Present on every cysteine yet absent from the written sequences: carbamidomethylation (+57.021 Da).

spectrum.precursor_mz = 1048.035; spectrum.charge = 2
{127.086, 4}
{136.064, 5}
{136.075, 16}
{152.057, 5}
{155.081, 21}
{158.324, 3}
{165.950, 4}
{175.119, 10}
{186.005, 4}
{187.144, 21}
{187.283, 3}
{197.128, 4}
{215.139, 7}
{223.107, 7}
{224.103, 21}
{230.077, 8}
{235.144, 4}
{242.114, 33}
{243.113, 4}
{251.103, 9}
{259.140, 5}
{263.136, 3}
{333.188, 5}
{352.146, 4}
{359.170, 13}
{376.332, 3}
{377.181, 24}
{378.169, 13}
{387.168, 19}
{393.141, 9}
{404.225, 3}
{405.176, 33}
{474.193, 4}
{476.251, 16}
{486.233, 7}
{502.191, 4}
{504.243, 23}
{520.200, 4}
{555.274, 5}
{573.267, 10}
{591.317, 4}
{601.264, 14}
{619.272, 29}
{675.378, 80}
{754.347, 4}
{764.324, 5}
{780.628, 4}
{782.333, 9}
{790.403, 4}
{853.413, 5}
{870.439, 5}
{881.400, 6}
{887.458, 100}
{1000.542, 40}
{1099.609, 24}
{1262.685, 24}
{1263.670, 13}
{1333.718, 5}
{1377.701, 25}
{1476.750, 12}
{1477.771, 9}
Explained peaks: y(1) = 175.119 | y(3) = 333.188 | y(4) = 404.225 | y(7) = 675.378 | y(8) = 790.403 | y(9) = 887.458 | y(10) = 1000.542 | y(11) = 1099.609 | y(13) = 1377.701 | b(2) = 215.139 | y(2)-NH3 = 259.140 | y(9)-NH3 = 870.439 | b(2)-H2O = 197.128 | a(2) = 187.144 | internal PG-CO = 127.086 | internal PG = 155.081 | internal SY-CO = 223.107 | internal PGS-H2O = 224.103 | internal PGS = 242.114 | internal SY = 251.103 | internal YVD = 378.169 | internal PGSY = 405.176 | internal PGSYV = 504.243 | internal PDTGLA = 555.274 | internal PGSYVD = 619.272 | immonium Y = 136.075
What it could be:
1. TLPGSYVDYVIPDTGLAGTR [99%]
Monoisotopic mass: 2094.0633 Da | Cleavages seen: 10 of 19 | Order not shown by the fragments: T1-L2, P3-V7, D8-Y9, T14-L16, G18-T19

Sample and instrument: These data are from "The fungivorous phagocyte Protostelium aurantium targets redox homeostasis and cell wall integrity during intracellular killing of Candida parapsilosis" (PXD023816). Species listed for the study: Lodderomyces parapsilosis and Planoprotostelium fungivorum. Sample conditions: material: amoeba trophozoite cytoplasmic granules; medium: 2 mM phosphate buffer with Candida parapsilosis as food; extract: 2% acetic acid extract of membrane pellet, 10 kDa concentrated. The sample was digested using trypsin. Measurements were performed with Q Exactive HF as the instrument.